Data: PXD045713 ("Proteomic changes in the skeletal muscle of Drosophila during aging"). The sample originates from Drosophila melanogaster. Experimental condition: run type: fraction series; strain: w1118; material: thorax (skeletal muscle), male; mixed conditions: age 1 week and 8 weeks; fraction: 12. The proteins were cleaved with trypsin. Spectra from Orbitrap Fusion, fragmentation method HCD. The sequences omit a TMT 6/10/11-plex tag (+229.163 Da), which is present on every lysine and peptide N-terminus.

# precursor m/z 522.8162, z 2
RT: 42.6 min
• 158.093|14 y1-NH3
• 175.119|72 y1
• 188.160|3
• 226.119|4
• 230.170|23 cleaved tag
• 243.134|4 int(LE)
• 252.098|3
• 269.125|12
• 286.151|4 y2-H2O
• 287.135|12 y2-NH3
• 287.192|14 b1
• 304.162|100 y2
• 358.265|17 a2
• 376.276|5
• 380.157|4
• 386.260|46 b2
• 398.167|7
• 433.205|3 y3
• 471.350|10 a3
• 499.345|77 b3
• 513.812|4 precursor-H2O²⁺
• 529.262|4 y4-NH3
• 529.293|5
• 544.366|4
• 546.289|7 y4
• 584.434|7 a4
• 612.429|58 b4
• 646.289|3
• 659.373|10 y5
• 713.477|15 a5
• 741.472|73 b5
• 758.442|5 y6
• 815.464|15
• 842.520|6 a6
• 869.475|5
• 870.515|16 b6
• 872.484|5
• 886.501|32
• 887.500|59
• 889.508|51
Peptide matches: {"GVILEER": "99%"}
Chemical formula: C43[13C]4H82N11[15N]O14; Precursor mass error: +0.0 ppm; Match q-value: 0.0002; Protein: Signal recognition particle receptor subunit alpha homolog (SrpRalpha, Q9U5L1); Residues: 35-41; Taxon: Drosophila melanogaster; Stretches of unproven order: none